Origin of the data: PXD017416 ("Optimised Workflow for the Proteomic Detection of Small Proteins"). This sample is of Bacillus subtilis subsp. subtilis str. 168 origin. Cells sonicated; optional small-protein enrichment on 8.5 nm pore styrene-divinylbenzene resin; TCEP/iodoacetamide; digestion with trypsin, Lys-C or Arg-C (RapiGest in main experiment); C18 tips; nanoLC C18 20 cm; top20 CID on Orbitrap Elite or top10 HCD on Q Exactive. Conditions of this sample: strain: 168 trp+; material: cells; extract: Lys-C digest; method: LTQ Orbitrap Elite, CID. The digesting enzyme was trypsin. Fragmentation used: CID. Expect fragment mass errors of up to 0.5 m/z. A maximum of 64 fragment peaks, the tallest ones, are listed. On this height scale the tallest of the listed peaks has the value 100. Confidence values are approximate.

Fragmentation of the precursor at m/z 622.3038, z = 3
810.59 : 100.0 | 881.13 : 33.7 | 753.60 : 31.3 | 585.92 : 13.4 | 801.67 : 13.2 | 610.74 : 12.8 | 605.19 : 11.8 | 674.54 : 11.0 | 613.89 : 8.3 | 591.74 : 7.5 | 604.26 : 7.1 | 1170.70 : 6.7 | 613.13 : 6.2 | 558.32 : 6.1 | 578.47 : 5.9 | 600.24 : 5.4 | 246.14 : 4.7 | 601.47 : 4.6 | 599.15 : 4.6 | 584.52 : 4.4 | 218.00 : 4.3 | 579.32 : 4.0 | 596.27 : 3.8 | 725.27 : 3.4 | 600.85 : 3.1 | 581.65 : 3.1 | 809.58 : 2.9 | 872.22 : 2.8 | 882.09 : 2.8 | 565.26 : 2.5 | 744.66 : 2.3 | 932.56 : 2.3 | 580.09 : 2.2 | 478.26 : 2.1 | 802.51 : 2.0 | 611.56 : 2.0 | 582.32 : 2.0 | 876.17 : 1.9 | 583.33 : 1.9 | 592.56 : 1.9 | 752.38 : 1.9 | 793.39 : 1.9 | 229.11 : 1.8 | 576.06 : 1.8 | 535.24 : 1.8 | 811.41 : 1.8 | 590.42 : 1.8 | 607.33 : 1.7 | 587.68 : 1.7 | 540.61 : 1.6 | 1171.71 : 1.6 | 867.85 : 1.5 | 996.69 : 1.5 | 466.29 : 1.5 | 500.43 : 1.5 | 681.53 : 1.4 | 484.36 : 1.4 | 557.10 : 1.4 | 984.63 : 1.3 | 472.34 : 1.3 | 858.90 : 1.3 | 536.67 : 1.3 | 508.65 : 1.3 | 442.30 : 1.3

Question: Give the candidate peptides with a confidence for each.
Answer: {"NMNGTVGPRGEASQTFAK": "99%"}

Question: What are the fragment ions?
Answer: y8 (881.13), y11^2 (596.27), y13^2 (674.54), y15^2 (753.60), y16^2 (810.59), b2 (246.14), b6-H2O (599.15), b6-NH3 (600.24), y16-H2O^2 or y16-NH3^2 (801.67), y8 iso1 (882.09)

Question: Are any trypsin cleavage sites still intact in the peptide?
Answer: Count: 1. Location: after R9.